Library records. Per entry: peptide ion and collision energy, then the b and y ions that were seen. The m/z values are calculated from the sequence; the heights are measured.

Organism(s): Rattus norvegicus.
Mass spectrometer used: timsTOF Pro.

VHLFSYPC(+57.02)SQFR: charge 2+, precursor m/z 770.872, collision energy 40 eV
(1304.609 212) [y10+] / (1191.525 475) [y9+] / (957.425 293) [y7+] / (794.361 525) [y6+] / (584.319 798) [b5+] / (350.219 737) [b3+]
(237.135 1000) [b2+]

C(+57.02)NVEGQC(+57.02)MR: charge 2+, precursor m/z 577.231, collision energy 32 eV
(993.424 54) [y8+] / (879.381 232) [y7+] / (848.303 73) [b7+] / (780.313 1000) [y6+] / (688.272 56) [b6+] / (651.270 515) [y5+]
(594.249 99) [y4+] / (560.213 137) [b5+] / (503.192 63) [b4+] / (466.190 142) [y3+] / (374.149 145) [b3+] / (306.159 49) [y2+]
(275.081 173) [b2+]

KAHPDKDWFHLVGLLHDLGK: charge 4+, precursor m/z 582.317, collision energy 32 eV
(951.562 65) [y9+] / (948.007 359) [b16++] / (947.005 418) [y16++] / (852.494 518) [y8+] / (822.936 535) [b14++] / (795.472 271) [y7+]
(792.400 300) [b7+] / (766.394 394) [b13++] / (688.349 653) [b11++] / (682.388 323) [y6+] / (674.890 376) [y12++] / (631.807 1000) [b10++]
(601.356 359) [y11++] / (569.304 306) [y5+] / (476.285 706) [y9++] / (432.245 535) [y4+] / (426.751 771) [y8++] / (337.198 388) [b3+]
(317.218 488) [y3+]

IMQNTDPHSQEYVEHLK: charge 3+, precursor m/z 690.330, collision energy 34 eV
(1132.563 460) [y9+] / (1045.531 310) [y8+] / (912.929 743) [y15++] / (848.900 628) [y14++] / (836.867 566) [b14++] / (788.430 558) [y6+]
(741.355 611) [y12++] / (703.308 867) [b6+] / (683.841 89) [y11++] / (635.315 1000) [y10++] / (487.233 699) [b4+] / (373.190 558) [b3+]
(245.132 558) [b2+]

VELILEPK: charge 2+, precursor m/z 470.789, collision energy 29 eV
(712.460 379) [y6+] / (599.376 241) [y5+] / (568.370 500) [b5+] / (486.292 535) [y4+] / (244.166 1000) [y2+]

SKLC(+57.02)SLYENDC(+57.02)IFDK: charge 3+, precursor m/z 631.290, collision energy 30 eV
(1095.514 293) [b9+] / (1040.435 854) [y8+] / (981.471 610) [b8+] / (911.393 281) [y7+] / (852.428 866) [b7+] / (797.350 829) [y6+]
(689.365 695) [b6+] / (682.323 1000) [y5+] / (605.774 524) [b10++] / (576.281 768) [b5+] / (522.292 878) [y4+] / (489.249 829) [b4+]
(426.718 963) [b7++] / (409.208 683) [y3+] / (345.186 744) [b6++]

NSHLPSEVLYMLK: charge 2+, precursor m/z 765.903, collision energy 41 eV
(1140.568 490) [b10+] / (1079.581 87) [y9+] / (977.505 298) [b9+] / (864.421 1000) [b8+] / (766.453 404) [y6+] / (667.385 375) [y5+]
(554.301 625) [y4+] / (452.225 356) [b4+] / (391.237 635) [y3+] / (339.141 375) [b3+]

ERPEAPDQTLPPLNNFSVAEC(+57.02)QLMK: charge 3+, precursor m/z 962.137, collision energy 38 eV
(1151.564 881) [y20++] / (1137.553 440) [b10+] / (1065.507 523) [y9+] / (1003.503 523) [b18++] / (910.452 605) [b16++] / (879.406 578) [y7+]
(874.429 523) [y15++] / (836.918 624) [b15++] / (808.369 587) [y6+] / (779.897 587) [b14++] / (722.875 661) [b13++] / (680.336 83) [b6+]
(679.327 495) [y5+] / (666.333 716) [b12++] / (583.283 725) [b5+] / (569.280 661) [b10++] / (512.738 1000) [b9++]

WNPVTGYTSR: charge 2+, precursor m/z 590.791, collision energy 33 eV
(1006.463 268) [b9+] / (994.495 338) [y9+] / (880.452 704) [y8+] / (783.400 232) [y7+] / (684.331 1000) [y6+] / (583.283 817) [y5+]
(301.130 338) [b2+]

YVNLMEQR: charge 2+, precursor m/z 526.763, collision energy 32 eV
(889.456 278) [y7+] / (878.408 189) [b7+] / (790.388 1000) [y6+] / (676.345 704) [y5+] / (621.307 249) [b5+] / (563.261 213) [y4+]
(432.220 503) [y3+] / (377.182 154) [b3+] / (303.178 379) [y2+] / (263.139 533) [b2+]

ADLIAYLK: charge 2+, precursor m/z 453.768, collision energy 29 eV
(835.492 480) [y7+] / (720.465 193) [y6+] / (647.340 64) [b6+] / (607.381 827) [y5+] / (494.297 1000) [y4+] / (484.277 70) [b5+]
(423.260 438) [y3+] / (413.239 206) [b4+] / (300.155 107) [b3+] / (260.197 159) [y2+]

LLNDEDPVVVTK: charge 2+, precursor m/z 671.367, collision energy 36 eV
(1228.642 320) [y11+] / (1195.620 320) [b11+] / (1115.558 1000) [y10+] / (1094.573 320) [b10+] / (1001.515 448) [y9+] / (995.504 408) [b9+]
(896.436 568) [b8+] / (886.488 872) [y8+] / (797.368 352) [b7+] / (757.445 784) [y7+] / (700.315 872) [b6+] / (642.419 656) [y6+]
(585.288 464) [b5+] / (456.245 600) [b4+] / (446.297 576) [y4+] / (347.229 816) [y3+] / (341.218 760) [b3+] / (227.175 344) [b2+]